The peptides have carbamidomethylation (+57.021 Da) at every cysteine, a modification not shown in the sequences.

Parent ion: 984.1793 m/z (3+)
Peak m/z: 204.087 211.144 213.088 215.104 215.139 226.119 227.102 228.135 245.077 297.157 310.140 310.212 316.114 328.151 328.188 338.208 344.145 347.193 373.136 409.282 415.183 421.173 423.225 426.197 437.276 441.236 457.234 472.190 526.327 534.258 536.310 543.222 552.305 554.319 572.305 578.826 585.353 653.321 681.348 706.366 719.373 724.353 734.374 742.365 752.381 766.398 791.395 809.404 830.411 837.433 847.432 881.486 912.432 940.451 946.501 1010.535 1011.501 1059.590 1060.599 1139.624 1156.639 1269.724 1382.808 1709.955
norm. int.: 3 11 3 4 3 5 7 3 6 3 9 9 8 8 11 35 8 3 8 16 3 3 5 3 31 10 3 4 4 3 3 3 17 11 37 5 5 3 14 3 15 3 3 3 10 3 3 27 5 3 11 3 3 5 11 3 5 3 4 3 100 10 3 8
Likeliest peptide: (pyro)-QILVDEAGMATEPETLIPLVQFPQAEK
Chance of being right: 0.99
PTMs: cyclisation to pyroglutamate on the N-terminus; Chemical formula: C133H212N30O43S; Theoretical neutral mass: 2949.5045 Da; Neutral mass: 2949.516 Da
Peak annotations: 211.14 -> IP internal, 215.10 -> VD internal, 215.14 -> TL internal, 226.12 -> PQ internal, 227.10 -> EP internal, 228.14 -> VQ internal, 245.08 -> DE internal, 297.16 -> PQA internal, 310.14 -> TEP-H2O internal, 310.21 -> a3, 316.11 -> DEA internal, 328.15 -> TEP internal, 328.19 -> LVD internal, 338.21 -> b3, 344.15 -> VDE internal, 347.19 -> y3, 373.14 -> DEAG internal, 409.28 -> a4, 415.18 -> VDEA internal, 426.20 -> PQAE internal, 437.28 -> b4, 441.24 -> PETL internal, 457.23 -> LVDE internal, 552.31 -> b5, 554.32 -> PETLI internal, 572.31 -> y5, 578.83 -> y10++, 681.35 -> b6, 719.37 -> y6, 734.37 -> b7-H2O, 752.38 -> b7, 791.40 -> b8-H2O, 809.40 -> b8, 830.41 -> y7-NH3, 847.43 -> y7, 940.45 -> b9, 946.50 -> y8, 1059.59 -> y9, 1060.60 -> y9 M+1, 1139.62 -> y10-NH3, 1156.64 -> y10, 1269.72 -> y11, 1382.81 -> y12, 1709.96 -> y15

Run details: This sample is of Homo sapiens origin. Sample conditions: material: cell line; strain: CAOV3. The sample was digested using trypsin. Peptide fragmentation: HCD.